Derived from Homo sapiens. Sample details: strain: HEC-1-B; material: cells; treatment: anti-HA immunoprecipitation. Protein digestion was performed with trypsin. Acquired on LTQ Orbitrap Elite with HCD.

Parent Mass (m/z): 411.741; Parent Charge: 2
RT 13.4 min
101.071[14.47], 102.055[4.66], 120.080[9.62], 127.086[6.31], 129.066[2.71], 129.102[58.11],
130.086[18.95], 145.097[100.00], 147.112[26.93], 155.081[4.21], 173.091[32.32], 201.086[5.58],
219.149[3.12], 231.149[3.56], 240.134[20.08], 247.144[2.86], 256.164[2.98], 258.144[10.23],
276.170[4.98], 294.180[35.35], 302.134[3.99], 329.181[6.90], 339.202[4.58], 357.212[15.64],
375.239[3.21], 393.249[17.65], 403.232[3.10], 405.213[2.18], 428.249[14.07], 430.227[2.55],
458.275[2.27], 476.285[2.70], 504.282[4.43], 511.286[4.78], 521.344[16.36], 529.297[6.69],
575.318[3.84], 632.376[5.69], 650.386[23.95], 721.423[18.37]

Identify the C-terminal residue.
Lysine, symbol K.

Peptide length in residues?
The peptide is 7 residues long.

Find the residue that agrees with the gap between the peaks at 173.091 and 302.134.
The two peaks differ by 129.043; this matches glutamate (E), residue mass 129.043.

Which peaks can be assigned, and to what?
102.055 -> immonium E | 120.080 -> immonium F | 129.102 -> y1-H2O | 130.086 -> y1-NH3 | 145.097 -> a2 | 147.112 -> y1 | 155.081 -> b2-H2O | 173.091 -> b2 | 201.086 -> internal AE | 219.149 -> internal VF-CO | 240.134 -> internal EK-H2O | 247.144 -> internal VF | 258.144 -> internal EK | 276.170 -> y2-H2O | 294.180 -> y2 | 302.134 -> b3 | 329.181 -> internal AEK | 339.202 -> internal EKV-H2O | 357.212 -> internal EKV | 375.239 -> y3-H2O | 393.249 -> y3 | 428.249 -> internal AEKV | 430.227 -> b4 | 504.282 -> internal EKVF | 511.286 -> b5-H2O | 521.344 -> y4 | 529.297 -> b5 | 632.376 -> y5-H2O | 650.386 -> y5 | 721.423 -> y6

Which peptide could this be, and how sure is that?
TAEKVFK (99%)

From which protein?
Immunoglobulin G-binding protein G (spg, P06654, Streptococcus sp.), residues 251 to 257.